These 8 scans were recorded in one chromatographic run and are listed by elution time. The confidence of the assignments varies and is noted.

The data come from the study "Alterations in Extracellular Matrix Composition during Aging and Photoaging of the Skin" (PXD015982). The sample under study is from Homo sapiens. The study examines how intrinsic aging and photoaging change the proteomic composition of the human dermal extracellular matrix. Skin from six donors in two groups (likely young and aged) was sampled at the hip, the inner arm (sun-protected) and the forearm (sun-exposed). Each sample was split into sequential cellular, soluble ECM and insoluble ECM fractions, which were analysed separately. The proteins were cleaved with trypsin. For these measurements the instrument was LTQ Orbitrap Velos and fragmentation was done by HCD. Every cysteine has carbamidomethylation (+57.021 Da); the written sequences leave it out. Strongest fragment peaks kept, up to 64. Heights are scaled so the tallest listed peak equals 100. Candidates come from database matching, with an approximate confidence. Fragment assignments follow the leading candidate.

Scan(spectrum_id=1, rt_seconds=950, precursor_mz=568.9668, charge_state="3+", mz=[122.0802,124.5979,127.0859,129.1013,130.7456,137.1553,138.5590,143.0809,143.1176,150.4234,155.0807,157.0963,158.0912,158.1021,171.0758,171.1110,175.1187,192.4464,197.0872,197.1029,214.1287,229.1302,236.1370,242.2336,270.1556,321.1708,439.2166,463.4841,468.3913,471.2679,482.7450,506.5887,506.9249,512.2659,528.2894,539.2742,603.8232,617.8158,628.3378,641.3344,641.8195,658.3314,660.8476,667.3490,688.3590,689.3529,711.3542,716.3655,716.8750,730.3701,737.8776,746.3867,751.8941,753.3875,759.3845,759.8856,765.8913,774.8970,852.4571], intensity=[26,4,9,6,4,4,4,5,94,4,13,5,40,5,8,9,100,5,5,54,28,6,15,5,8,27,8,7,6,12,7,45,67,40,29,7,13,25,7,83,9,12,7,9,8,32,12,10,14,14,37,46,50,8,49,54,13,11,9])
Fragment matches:
175.1187	y1
471.2679	y5
236.1370	y5^2+
528.2894	y6
641.3344	y7
321.1708	y7^2+
512.2659	y16^3+
171.1110	b2
667.3490	b7
617.8158	b13^2+
730.3701	b16^2+
765.8913	b17^2+
158.0912	y1-17
229.1302	y2-17
759.3845	y16-17^2+
143.1176	a2
127.0859	internal PG-28
143.0809	internal P[+15.9949]G-28
155.0807	internal PG
171.0758	internal P[+15.9949]G
214.1287	internal RG
270.1556	internal RP[+15.9949]
759.8856	y16-17^2+ M+1
Top hit: GLPGERGRP[+15.9949]GAP[+15.9949]GPAGAR
Match confidence: 0.25
Other contenders: GLP[+15.9949]GERGRPGAP[+15.9949]GPAGAR (prob. 0.10)
Precursor neutral mass: 1703.879 Da

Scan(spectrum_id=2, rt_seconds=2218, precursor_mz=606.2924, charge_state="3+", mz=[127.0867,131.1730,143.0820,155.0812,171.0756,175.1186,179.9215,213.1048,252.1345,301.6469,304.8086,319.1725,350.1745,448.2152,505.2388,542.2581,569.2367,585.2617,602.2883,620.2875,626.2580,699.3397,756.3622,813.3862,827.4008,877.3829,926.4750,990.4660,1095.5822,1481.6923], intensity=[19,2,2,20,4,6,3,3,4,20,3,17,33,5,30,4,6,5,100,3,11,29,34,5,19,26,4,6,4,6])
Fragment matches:
175.1186	y1
319.1725	y3
448.2152	y4
505.2388	y5
602.2883	y6
301.6469	y6^2+
699.3397	y7
350.1745	y7^2+
756.3622	y8
827.4008	y9
155.0812	b2
569.2367	b6
626.2580	b7
877.3829	b10
990.4660	b11
585.2617	y6-17
813.3862	b10-64
926.4750	b11-64
127.0867	a2
143.0820	internal P[+15.9949]G-28
171.0756	internal P[+15.9949]G
252.1345	internal GPP
Top hit: GPP[+15.9949]GPM[+15.9949]GPPGLAGPPGESGR
Match confidence: 0.35
Other contenders: GPP[+15.9949]GP[+15.9949]MGPPGLAGPPGESGR (prob. 0.15); GPPGP[+15.9949]M[+15.9949]GPPGLAGPPGESGR (prob. 0.10); GP[+15.9949]P[+15.9949]GPMGPPGLAGPPGESGR (prob. 0.10)
Precursor neutral mass: 1815.855 Da

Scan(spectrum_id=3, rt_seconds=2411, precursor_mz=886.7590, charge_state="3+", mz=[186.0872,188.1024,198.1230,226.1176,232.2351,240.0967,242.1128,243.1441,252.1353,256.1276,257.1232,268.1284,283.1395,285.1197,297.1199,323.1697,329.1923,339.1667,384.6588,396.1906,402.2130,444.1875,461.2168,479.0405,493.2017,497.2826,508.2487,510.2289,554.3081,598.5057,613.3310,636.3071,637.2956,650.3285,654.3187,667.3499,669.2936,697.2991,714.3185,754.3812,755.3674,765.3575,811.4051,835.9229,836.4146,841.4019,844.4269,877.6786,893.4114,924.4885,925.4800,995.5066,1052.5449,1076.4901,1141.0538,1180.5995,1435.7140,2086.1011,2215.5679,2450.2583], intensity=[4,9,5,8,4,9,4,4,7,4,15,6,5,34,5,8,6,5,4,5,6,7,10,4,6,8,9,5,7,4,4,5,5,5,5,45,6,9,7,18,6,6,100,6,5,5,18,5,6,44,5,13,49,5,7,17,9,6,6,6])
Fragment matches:
329.1923	y3
497.2826	y5
554.3081	y6
667.3499	y7
754.3812	y8
811.4051	y9
924.4885	y10
1052.5449	y12
1180.5995	y13
844.4269	y19^2+
714.3185	b8
650.3285	y7-17
697.2991	b8-17
186.0872	internal GQ
226.1176	internal GPA
242.1128	internal P[+15.9949]GA
252.1353	internal PGP
257.1232	internal QQ
268.1284	internal P[+15.9949]GP
283.1395	internal GPAG
285.1197	internal GNP[+15.9949]
323.1697	internal PGPA
339.1667	internal SPGP
508.2487	internal PGPAGQ
510.2289	internal PGNP[+15.9949]GA
Top hit: GFPGNP[+15.9949]GAP[+15.9949]GSPGPAGQQGAIGSP[+15.9949]GPAGPR
Match confidence: 0.20
Other contenders: GFP[+15.9949]GNPGAP[+15.9949]GSPGPAGQQGAIGSP[+15.9949]GPAGPR (prob. 0.20)
Precursor neutral mass: 2657.255 Da

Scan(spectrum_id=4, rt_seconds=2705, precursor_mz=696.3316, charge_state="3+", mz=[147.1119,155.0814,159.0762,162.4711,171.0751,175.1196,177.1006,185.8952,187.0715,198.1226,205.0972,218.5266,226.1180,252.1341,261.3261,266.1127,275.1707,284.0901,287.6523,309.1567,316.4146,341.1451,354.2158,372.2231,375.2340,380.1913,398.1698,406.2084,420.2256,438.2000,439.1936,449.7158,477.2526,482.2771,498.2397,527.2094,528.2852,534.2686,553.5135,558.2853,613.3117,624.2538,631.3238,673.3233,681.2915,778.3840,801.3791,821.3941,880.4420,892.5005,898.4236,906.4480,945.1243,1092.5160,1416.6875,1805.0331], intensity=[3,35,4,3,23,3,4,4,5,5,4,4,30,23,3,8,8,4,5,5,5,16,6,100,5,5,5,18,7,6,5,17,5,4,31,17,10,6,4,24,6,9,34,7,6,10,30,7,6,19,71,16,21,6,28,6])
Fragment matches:
147.1119	y1
275.1707	y3
372.2231	y4
558.2853	y6
673.3233	y7
801.3791	y9
898.4236	y10
449.7158	y10^2+
498.2397	y11^2+
187.0715	b2
341.1451	b4
438.2000	b5
1092.5160	b13
354.2158	y4-18
266.1127	b3-18
159.0762	a2
155.0814	internal PG
177.1006	internal GF-28
205.0972	internal GF
226.1180	internal GPA
252.1341	internal PGP
309.1567	internal GPPG
380.1913	internal PGPAG
406.2084	internal PGPPG
420.2256	internal PPGPA
527.2094	internal PGADGQ[+0.9840]
Top hit: GEPGPPGPAGFAGPPGADGQ[+0.9840]PGAK
Match confidence: 0.85
Other contenders: n/a
Molecular formula: C92H135N25O31 | Bonds covered: 11 of 23 | Protein match: Collagen alpha-1(I) chain (COL1A1, P02452) | Precursor neutral mass: 2085.973 Da | Residues whose order the peaks leave open: G1-E2, P3-G4, P6-G13, G16-A17, G19-Q20, G22-A23

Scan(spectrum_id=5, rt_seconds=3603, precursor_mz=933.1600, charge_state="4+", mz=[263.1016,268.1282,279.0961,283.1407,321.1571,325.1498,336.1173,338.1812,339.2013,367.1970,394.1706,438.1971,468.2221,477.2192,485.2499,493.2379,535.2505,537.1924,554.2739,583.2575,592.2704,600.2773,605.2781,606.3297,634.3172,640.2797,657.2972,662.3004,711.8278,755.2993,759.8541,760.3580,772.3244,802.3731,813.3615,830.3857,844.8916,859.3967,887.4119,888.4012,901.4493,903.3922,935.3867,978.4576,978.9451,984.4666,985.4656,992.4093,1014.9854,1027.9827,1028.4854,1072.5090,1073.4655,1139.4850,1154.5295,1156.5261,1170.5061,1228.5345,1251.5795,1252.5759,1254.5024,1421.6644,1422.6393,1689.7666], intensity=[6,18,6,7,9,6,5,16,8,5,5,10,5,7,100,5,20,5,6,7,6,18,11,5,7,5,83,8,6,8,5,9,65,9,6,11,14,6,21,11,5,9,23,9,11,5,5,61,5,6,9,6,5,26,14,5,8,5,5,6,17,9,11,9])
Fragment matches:
338.1812	y2
485.2499	y3
600.2773	y4
657.2972	y5
772.3244	y6
935.3867	y7
992.4093	y8
1139.4850	y9
1254.5024	y10
283.1407	b3
477.2192	b5
605.2781	b6
662.3004	b7
830.3857	b9
887.4119	b10
984.4666	b11
1154.5295	b13
1251.5795	b14
1421.6644	b16
759.8541	b17^2+
844.8916	b19^2+
978.4576	b22^2+
1027.9827	b23^2+
321.1571	y2-17
468.2221	y3-17
755.2993	y6-17
813.3615	b9-17
263.1016	internal DF
268.1282	internal GPP[+15.9949]
279.0961	internal YD
325.1498	internal GPP[+15.9949]G
336.1173	internal GYD
367.1970	internal PP[+15.9949]GV
438.1971	internal P[+15.9949]GPP[+15.9949]G
493.2379	internal PAGPP[+15.9949]G
535.2505	internal PP[+15.9949]GPP[+15.9949]G
760.3580	b17^2+ M+1
985.4656	b11 M+1
1028.4854	b23^2+ M+1
1252.5759	b14 M+1
Top hit: GPQGHQGPAGPP[+15.9949]GPP[+15.9949]GPP[+15.9949]GPP[+15.9949]GVSGGGYDFGYDGDFYR
Match confidence: 0.70
Other contenders: n/a
Precursor neutral mass: 3728.611 Da

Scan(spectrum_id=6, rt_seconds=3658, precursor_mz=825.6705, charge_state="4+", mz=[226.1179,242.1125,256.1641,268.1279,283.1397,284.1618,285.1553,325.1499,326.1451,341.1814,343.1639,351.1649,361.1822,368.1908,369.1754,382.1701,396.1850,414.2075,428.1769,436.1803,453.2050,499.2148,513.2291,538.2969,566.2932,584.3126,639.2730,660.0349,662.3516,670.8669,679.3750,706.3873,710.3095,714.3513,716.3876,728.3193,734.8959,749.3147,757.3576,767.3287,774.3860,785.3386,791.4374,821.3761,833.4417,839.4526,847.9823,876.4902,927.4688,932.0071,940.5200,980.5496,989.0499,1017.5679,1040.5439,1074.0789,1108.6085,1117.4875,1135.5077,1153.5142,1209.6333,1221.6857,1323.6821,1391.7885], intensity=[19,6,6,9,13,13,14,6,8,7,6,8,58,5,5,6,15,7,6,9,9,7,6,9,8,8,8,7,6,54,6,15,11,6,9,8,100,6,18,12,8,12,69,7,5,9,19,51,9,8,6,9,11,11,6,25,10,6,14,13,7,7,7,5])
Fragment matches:
361.1822	y3
774.3860	y7
670.8669	y13^2+
706.3873	y14^2+
734.8959	y15^2+
791.4374	y16^2+
847.9823	y17^2+
876.4902	y18^2+
940.5200	y19^2+
989.0499	y20^2+
1017.5679	y21^2+
1074.0789	y22^2+
716.3876	y22^3+
1209.6333	y25^2+
242.1125	b3
428.1769	b5
499.2148	b6
728.3193	b9
785.3386	b10
1153.5142	b14
757.3576	y7-17
927.4688	y9-17
1040.5439	y10-17
662.3516	y13-17^2+
932.0071	y19-17^2+
639.2730	b8-18
710.3095	b9-18
767.3287	b10-18
1135.5077	b14-18
226.1179	internal PQ
268.1279	internal GPP[+15.9949]
283.1397	internal GPQ
284.1618	internal P[+15.9949]GI
325.1499	internal GPP[+15.9949]G
341.1814	internal GLP[+15.9949]G
369.1754	internal PP[+15.9949]GT
396.1850	internal P[+15.9949]GPQ
414.2075	internal P[+15.9949]GSR
453.2050	internal P[+15.9949]GPQG
566.2932	internal P[+15.9949]GPQGL
Top hit: GPSGEAGTAGPP[+15.9949]GTP[+15.9949]GPQGLLGAP[+15.9949]GILGLP[+15.9949]GSRGER
Match confidence: 0.70
Other contenders: n/a
Precursor neutral mass: 3298.653 Da

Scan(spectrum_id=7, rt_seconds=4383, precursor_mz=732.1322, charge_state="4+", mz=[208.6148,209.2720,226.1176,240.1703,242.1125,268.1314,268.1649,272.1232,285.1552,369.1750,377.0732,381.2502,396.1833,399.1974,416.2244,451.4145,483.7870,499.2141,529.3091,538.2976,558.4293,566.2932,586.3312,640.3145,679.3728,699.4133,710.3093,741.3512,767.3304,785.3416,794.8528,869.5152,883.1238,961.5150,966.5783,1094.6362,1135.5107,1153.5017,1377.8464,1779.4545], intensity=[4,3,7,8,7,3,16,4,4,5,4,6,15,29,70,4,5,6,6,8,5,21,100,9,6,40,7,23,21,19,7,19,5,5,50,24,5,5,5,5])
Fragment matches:
416.2244	y4
208.6148	y4^2+
529.3091	y5
586.3312	y6
699.4133	y7
869.5152	y9
966.5783	y10
483.7870	y10^2+
1094.6362	y12
1377.8464	y15
242.1125	b3
499.2141	b6
785.3416	b10
1153.5017	b14
399.1974	y4-17
285.1552	y6-17^2+
710.3093	b9-18
767.3304	b10-18
1135.5107	b14-18
226.1176	internal PQ
268.1314	internal GPP[+15.9949]
268.1649	internal PGI
272.1232	internal P[+15.9949]GT
369.1750	internal PP[+15.9949]GT
381.2502	internal PGIL
566.2932	internal P[+15.9949]GPQGL
Top hit: GPSGEAGTAGPP[+15.9949]GTP[+15.9949]GPQGLLGAPGILGLPGSR
Match confidence: 0.35
Other contenders: n/a
Precursor neutral mass: 2924.500 Da

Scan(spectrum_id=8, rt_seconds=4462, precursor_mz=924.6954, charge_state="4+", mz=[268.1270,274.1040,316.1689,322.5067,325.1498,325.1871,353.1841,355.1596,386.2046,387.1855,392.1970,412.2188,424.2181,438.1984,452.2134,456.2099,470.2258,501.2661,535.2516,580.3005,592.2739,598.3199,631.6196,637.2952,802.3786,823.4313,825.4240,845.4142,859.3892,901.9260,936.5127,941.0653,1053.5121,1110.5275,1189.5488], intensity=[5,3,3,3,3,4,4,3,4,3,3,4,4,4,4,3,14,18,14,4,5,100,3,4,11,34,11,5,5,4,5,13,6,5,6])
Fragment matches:
501.2661	y4
598.3199	y5
823.4313	y7
412.2188	y7^2+
936.5127	y8
274.1040	b3
1189.5488	b14
386.2046	y3-18
387.1855	y3-17
845.4142	y15-18^2+
637.2952	b8-18
268.1270	internal P[+15.9949]GP
325.1498	internal GP[+15.9949]PG
325.1871	internal AGPV
353.1841	internal PPSA
355.1596	internal PQE
452.2134	internal PPQE
535.2516	internal P[+15.9949]P[+15.9949]GPPG
Top hit: TGDAGPVGP[+15.9949]P[+15.9949]GPPGP[+15.9949]PGPPGPPSAGFDFSFLPQPPQEK
Match confidence: 0.15
Other contenders: TGDAGPVGP[+15.9949]PGPP[+15.9949]GP[+15.9949]PGPPGPPSAGFDFSFLPQPPQEK (prob. 0.15)
Precursor neutral mass: 3694.752 Da